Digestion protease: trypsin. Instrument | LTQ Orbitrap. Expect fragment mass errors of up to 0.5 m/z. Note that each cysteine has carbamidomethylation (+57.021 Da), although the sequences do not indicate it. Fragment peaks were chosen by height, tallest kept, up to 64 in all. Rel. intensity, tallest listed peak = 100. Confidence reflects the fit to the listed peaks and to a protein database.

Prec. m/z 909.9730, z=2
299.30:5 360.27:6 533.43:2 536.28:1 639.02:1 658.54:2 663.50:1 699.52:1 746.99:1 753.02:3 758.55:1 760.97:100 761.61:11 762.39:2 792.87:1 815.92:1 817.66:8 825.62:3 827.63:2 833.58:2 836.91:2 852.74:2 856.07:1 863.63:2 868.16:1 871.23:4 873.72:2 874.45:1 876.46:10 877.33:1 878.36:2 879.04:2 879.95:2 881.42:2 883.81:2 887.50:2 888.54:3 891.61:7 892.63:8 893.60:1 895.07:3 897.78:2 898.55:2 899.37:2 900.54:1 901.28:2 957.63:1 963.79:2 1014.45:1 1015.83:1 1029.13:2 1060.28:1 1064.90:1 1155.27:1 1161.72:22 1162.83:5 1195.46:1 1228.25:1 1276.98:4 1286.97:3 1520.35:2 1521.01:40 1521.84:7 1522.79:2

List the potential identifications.
NAIPFDPTSPFVTSGIR - 0.99

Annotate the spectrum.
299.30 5 b3
360.27 6 ?
533.43 2 ?
536.28 1 ?
639.02 1 ?
658.54 2 ?
663.50 1 ?
699.52 1 ?
746.99 1 ?
753.02 3 ?
758.55 1 ?
760.97 100 y14²⁺
761.61 11 ?
762.39 2 ?
792.87 1 ?
815.92 1 ?
817.66 8 y15²⁺
825.62 3 ?
827.63 2 ?
833.58 2 ?
836.91 2 ?
852.74 2 ?
856.07 1 ?
863.63 2 ?
868.16 1 ?
871.23 4 ?
873.72 2 ?
874.45 1 ?
876.46 10 y8
877.33 1 y8 13C
878.36 2 ?
879.04 2 ?
879.95 2 ?
881.42 2 ?
883.81 2 ?
887.50 2 ?
888.54 3 ?
891.61 7 ?
892.63 8 ?
893.60 1 ?
895.07 3 ?
897.78 2 ?
898.55 2 ?
899.37 2 ?
900.54 1 ?
901.28 2 parent-H2O²⁺
957.63 1 ?
963.79 2 y9
1014.45 1 ?
1015.83 1 ?
1029.13 2 ?
1060.28 1 ?
1064.90 1 ?
1155.27 1 ?
1161.72 22 y11
1162.83 5 y11 13C
1195.46 1 ?
1228.25 1 ?
1276.98 4 y12
1286.97 3 b12
1520.35 2 ?
1521.01 40 y14
1521.84 7 y14 13C
1522.79 2 ?

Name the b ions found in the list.
b3 and b12.